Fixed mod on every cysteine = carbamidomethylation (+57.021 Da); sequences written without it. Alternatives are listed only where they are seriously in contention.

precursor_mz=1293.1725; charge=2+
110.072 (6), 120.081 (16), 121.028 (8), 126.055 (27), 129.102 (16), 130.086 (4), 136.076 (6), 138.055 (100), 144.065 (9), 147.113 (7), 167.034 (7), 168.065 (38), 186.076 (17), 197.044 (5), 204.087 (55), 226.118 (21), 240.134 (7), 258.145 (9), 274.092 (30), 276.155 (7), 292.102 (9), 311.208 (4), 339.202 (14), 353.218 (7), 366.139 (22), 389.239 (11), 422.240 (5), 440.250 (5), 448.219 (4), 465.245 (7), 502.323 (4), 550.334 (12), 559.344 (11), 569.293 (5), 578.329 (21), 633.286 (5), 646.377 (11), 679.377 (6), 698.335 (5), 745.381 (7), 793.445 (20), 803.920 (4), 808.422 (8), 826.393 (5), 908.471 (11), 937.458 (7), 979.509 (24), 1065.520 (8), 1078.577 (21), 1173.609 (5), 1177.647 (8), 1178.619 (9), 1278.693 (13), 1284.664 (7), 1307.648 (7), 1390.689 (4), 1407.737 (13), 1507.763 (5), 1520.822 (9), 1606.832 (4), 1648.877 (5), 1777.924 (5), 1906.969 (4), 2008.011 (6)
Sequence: [Gln->pyro-Glu]-QKPQITEEQLETVVADFSGLLEK
How sure: near certain, 99%
Alternative assignments: nothing close
Mods: cyclisation to pyroglutamate on the N-terminus | Calculated mass: 2584.3272 Da | Share of listed intensity explained: 52% | Cleavages seen: 20 of 22 | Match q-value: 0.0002 | Measured neutral mass: 2584.330 Da | Order not fixed by the main ion series: Q1-K2, P3-Q4
Peak assignments:
imm F	120.081
y1-18	129.102
y1-17	130.086
y1	147.113
internal-PQ	226.118
b2	240.134
y2-18	258.145
y2	276.155
internal-PQI	339.202
y3	389.239
internal-PQIT	440.250
b4-17	448.219
b4	465.245
y4	502.323
a5	550.334
y5	559.344
internal-PQITE	569.293
b5	578.329
y6	646.377
b6	679.377
internal-PQITEE	698.335
b13-18^2	745.381
y7	793.445
b14^2	803.920
b7	808.422
y8	908.471
b8	937.458
y9	979.509
b9	1065.520
y10	1078.577
y21^2	1173.609
y11	1177.647
y12	1278.693
prec-17^2	1284.664
b11	1307.648
b12-18	1390.689
y13	1407.737
b13	1507.763
y14	1520.822
b14	1606.832
y15	1648.877
y16	1777.924
y17	1906.969
y18	2008.011

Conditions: Protein cleavage by trypsin. Instrument: Q Exactive HF-X.